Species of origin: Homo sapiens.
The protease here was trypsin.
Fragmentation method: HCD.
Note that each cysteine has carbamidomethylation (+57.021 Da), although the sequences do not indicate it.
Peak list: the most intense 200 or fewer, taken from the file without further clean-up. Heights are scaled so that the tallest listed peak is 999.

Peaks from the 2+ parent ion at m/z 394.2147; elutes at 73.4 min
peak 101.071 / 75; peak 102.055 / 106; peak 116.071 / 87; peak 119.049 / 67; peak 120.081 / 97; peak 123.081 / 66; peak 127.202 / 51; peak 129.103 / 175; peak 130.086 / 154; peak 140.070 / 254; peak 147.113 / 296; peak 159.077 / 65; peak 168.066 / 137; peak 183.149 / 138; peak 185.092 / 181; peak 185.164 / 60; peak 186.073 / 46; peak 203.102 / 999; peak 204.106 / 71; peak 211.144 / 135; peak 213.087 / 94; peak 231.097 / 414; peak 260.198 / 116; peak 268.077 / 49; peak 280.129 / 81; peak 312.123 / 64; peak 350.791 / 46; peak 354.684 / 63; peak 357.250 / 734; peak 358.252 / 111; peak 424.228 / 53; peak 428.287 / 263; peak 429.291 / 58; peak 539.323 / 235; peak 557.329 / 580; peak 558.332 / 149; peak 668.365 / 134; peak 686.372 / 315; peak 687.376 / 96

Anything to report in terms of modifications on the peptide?
No, there is none to report.

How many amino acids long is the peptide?
Length: 7 residues.

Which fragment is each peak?
- 147.113: y1
- 260.198: y2
- 357.250: y3
- 428.287: y4
- 557.329: y5
- 686.372: y6
- 231.097: b2
- 129.103: y1-H2O
- 130.086: y1-NH3
- 539.323: y5-H2O
- 668.365: y6-H2O
- 213.087: b2-H2O
- 203.102: a2
- 183.149: int. PL-CO
- 211.144: int. PL
- 102.055: imm. E
- 204.106: a2 isotope
- 358.252: y3 isotope
- 429.291: y4 isotope
- 558.332: y5 isotope
- 687.376: y6 isotope

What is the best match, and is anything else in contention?
TEEAPLK
Confidence in the match: confident, 99%
Other candidates: n/a